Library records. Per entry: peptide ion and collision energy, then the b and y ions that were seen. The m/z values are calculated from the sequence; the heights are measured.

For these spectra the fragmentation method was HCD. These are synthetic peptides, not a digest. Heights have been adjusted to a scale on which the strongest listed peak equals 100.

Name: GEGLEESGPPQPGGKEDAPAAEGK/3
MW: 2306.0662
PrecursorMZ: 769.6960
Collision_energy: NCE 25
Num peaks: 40
147.113 5 y1
187.071 22 b2
204.134 16 y2
244.093 44 b3
333.177 5 y3
357.177 21 b4
404.214 5 y4
444.209 2 y9^2
475.251 1 y5
486.219 15 b5
508.256 3 y10^2
536.767 5 y11^2
565.278 12 y12^2
572.304 13 y6
613.804 97 y13^2
615.262 12 b6
643.341 15 y7
677.833 3 y14^2
702.294 12 b7
726.360 15 y15^2
758.368 18 y8
759.316 11 b8
774.886 100 y16^2
803.397 85 y17^2
846.913 93 y18^2
856.368 3 b9
868.392 2 b18^2
887.411 7 y9
911.434 75 y19^2
953.421 2 b10
975.956 73 y20^2
987.956 2 b21^2
1032.498 4 y21^2
1052.477 4 b22^2
1061.008 13 y22^2
1072.527 2 y11
1081.480 12 b11
1129.548 5 y12
1226.601 15 y13
1451.713 2 y15

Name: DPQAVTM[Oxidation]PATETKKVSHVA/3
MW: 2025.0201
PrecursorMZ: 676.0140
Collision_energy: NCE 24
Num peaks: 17
189.123 5 y2
213.087 17 b2
326.182 2 y3
341.146 28 b3
412.183 62 b4
435.264 3 y8^2
511.251 39 b5
612.299 8 b6
634.354 45 y12^2
707.872 22 y13^2
758.395 100 y14^2
807.930 98 y15^2
843.448 90 y16^2
907.477 27 y17^2
919.459 3 b17^2
1099.611 4 y10
1267.700 4 y12

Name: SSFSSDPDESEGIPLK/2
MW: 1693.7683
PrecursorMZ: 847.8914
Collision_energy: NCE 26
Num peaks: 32
147.113 7 y1
175.071 6 b2
260.197 3 y2
322.140 12 b3
357.250 100 y3
409.172 16 b4
470.334 3 y4
496.204 2 b5
527.355 7 y5
542.780 9 y10^2
600.293 2 y11^2
611.231 20 b6
643.809 1 y12^2
656.398 3 y6
687.325 2 y13^2
708.284 1 b7
743.430 8 y7
760.859 15 y14^2
804.375 1 y15^2
823.310 1 b8
872.472 5 y8
952.353 3 b9
987.499 4 y9
1039.385 1 b10
1084.552 93 y10
1168.428 1 b11
1199.579 23 y11
1225.449 2 b12
1286.611 22 y12
1338.533 12 b13
1373.643 19 y13
1520.712 1 y14

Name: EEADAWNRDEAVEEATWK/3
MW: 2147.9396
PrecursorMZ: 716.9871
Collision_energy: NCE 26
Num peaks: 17
147.113 29 y1
259.092 27 b2
330.130 9 b3
333.192 13 y2
505.277 8 y4
634.320 12 y5
644.265 8 b11^2
724.344 41 y12^2
763.362 57 y6
817.384 65 y13^2
852.902 50 y14^2
862.430 32 y7
910.416 53 y15^2
933.468 27 y8
945.935 100 y16^2
1010.456 8 y17^2
1062.510 12 y9

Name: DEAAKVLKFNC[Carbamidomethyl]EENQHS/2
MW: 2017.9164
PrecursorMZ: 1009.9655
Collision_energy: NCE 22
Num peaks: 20
243.109 17 y2
316.114 6 b3
387.151 10 b4
485.210 10 y4
614.314 20 b6
727.398 21 b7
816.894 5 y13^2
852.412 5 y14^2
855.493 14 b8
887.931 18 y15^2
888.915 9 b15^2
903.326 7 y7
952.452 32 y16^2
957.444 100 b16^2
1002.562 11 b9
1017.369 11 y8
1116.605 7 b10
1164.438 18 y9
1292.532 12 y10
1405.616 11 y11

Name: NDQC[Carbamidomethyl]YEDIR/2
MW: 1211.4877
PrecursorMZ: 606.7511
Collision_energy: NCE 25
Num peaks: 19
175.119 19 y1
230.077 33 b2
288.203 63 y2
348.172 1 y5^2
358.136 33 b3
403.230 24 y3
428.187 4 y6^2
492.216 27 y7^2
518.166 18 b4
532.273 37 y4
549.730 13 y8^2
681.230 3 b5
695.336 71 y5
810.272 2 b6
855.367 100 y6
925.299 7 b7
983.425 39 y7
1038.383 2 b8
1098.452 5 y8